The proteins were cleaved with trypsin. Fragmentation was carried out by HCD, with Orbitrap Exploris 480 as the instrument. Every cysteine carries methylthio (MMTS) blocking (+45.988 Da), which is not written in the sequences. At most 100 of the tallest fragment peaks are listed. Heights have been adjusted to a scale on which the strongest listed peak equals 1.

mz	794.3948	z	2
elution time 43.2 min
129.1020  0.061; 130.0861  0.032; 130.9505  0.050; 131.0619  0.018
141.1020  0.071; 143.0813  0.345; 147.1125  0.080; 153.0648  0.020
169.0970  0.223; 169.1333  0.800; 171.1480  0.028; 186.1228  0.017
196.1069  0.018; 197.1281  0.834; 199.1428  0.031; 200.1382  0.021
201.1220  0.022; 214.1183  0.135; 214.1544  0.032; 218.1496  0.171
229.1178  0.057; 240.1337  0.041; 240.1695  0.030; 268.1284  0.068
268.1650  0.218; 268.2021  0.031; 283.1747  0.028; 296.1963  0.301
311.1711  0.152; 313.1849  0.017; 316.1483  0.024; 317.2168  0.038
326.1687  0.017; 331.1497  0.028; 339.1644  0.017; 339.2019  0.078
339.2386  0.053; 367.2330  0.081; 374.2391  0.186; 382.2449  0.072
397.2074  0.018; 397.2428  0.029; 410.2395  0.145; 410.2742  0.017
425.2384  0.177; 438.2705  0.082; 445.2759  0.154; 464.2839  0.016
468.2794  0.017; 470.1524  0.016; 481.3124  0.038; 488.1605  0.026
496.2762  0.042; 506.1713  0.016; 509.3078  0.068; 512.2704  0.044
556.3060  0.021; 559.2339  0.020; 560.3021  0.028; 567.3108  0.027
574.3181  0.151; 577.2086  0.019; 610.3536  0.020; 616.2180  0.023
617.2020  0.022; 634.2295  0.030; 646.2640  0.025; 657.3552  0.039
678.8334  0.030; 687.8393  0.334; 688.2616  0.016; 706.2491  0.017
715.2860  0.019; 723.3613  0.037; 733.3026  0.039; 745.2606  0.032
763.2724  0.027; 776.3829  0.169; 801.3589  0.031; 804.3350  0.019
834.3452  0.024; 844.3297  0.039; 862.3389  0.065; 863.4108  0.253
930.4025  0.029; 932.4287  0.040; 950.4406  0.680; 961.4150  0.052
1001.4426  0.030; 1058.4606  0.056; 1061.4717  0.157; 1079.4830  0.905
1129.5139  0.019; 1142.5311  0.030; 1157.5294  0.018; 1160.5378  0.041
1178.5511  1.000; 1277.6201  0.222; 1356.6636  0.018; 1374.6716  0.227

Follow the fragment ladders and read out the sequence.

With a charge of 2+, the precursor at m/z 794.3948 amounts to 1586.775 Da as a neutral molecule.

y ions in order from the C-terminus, measured from water plus a proton (19.018):
y1 147.1125: +128.0947 = K
y2 218.1496: +71.0371 = A
y3 317.2168: +99.0672 = V
y4 374.2391: +57.0223 = G
y5 445.2759: +71.0368 = A
y6 574.3181: +129.0422 = E
y8 776.3829: +202.0648 = tentatively A + M, or D + S, order unknown
y9 863.4108: +87.0279 = S
y10 950.4406: +87.0298 = S
y11 1079.4830: +129.0424 = E
y12 1178.5511: +99.0681 = V
y13 1277.6201: +99.0690 = V
y14 1374.6716: +97.0515 = P
Step from the last y ion to MH+: 213.11 = tentatively G + R, or N + V, order unknown

b ladder (N-terminus first), start = proton (1.007):
b2 143.0813: +142.0740 = possibly A + A
b3 214.1183: +71.0370 = A
b4 311.1711: +97.0528 = P
b5 410.2395: +99.0684 = V
b6 509.3078: +99.0683 = V

What the steps support is {142.0740}APVVESS{202.0648}EAGVAK; they leave the rest open.

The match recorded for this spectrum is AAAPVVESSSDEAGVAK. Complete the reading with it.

142.0740: AA, 142.074 by calculation
202.0648: SD, 202.059 by calculation
The peptide's calculated mass is 1586.779 Da.

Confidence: 0.99
Fragment annotation:
* 129.1020 = y1-H2O
* 130.0861 = y1-NH3
* 141.1020 = internal-AP-CO
* 143.0813 = b2
* 147.1125 = y1
* 169.0970 = internal-AP
* 169.1333 = internal-PV-CO
* 171.1480 = internal-VV-CO
* 186.1228 = a3
* 196.1069 = b3-H2O
* 197.1281 = internal-PV
* 199.1428 = internal-VV
* 200.1382 = y2-H2O
* 201.1220 = y2-NH3
* 214.1183 = b3
* 218.1496 = y2
* 229.1178 = internal-VE
* 240.1337 = internal-AAP
* 268.1650 = internal-APV
* 283.1747 = a4
* 296.1963 = internal-PVV
* 311.1711 = b4
* 316.1483 = internal-VES
* 317.2168 = y3
* 339.2019 = internal-AAPV
* 367.2330 = internal-APVV
* 374.2391 = y4
* 382.2449 = a5
* 410.2395 = b5
* 425.2384 = internal-PVVE
* 445.2759 = y5
* 481.3124 = a6
* 509.3078 = b6
* 512.2704 = internal-PVVES
* 556.3060 = y6-H2O
* 574.3181 = y6
* 678.8334 = y14-H2O^2
* 687.8393 = y14^2
* 723.3613 = y15^2
* 776.3829 = y8
* 863.4108 = y9
* 932.4287 = y10-H2O
* 950.4406 = y10
* 1061.4717 = y11-H2O
* 1079.4830 = y11
* 1160.5378 = y12-H2O
* 1178.5511 = y12
* 1277.6201 = y13
* 1356.6636 = y14-H2O
* 1374.6716 = y14